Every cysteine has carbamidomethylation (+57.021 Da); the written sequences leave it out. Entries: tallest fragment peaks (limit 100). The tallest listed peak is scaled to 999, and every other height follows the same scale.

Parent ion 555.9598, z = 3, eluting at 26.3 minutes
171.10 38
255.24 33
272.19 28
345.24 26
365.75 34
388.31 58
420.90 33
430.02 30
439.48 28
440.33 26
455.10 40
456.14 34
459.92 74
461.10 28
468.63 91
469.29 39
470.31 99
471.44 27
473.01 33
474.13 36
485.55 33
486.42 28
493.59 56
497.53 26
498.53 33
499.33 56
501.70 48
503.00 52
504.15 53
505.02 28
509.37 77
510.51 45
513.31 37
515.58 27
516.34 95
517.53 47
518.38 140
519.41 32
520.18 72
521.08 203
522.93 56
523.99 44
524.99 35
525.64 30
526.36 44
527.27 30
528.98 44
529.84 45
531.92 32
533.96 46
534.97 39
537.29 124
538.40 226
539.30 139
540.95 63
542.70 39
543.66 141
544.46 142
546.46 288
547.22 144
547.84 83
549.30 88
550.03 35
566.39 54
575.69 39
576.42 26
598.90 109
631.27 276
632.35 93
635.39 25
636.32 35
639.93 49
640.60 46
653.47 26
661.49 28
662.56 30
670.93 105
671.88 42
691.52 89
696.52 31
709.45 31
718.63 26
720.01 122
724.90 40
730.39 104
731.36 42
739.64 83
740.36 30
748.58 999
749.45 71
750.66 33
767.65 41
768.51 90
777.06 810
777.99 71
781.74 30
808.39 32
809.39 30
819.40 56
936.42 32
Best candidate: LGGGGKPPGSQVDQGGVR (high, 99%)
Modifications: none
Formula: C69H116N24O24
Explained intensity: 44%
Cleavages seen: 10 of 17
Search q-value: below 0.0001
Source protein: Golgi membrane protein 1 (A0A8W8HMS8)
Organism: Magallana gigas
Order taken from the database: G5-K6, P7-S10, G15-R18
Peak assignments: y16(2+) (748.58), y17(2+) (777.06), y6 (631.27), b12(2+) or y17(3+) (518.38), y15(2+) (720.01), y12(2+) (598.90), y7 (730.39), b6 (470.31), y5 (516.34), y6 M+1 (632.35), b11(2+) (468.63), y14(2+) (691.52), b7-H2O (549.30), y16-H2O(2+) (739.64), y4 (388.31), y7 M+1 (731.36), b2 (171.10), b10 (808.39), b11 (936.42), b6 M+1 (471.44)

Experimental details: The sample was taken from Magallana gigas. Conditions of this sample: material: gill mitochondria; extract: phosphoprotein-enriched mitochondrial proteins. The peptides result from digestion with trypsin. Fragmentation = CID. MS2 resolution: low (0.5 m/z tolerance).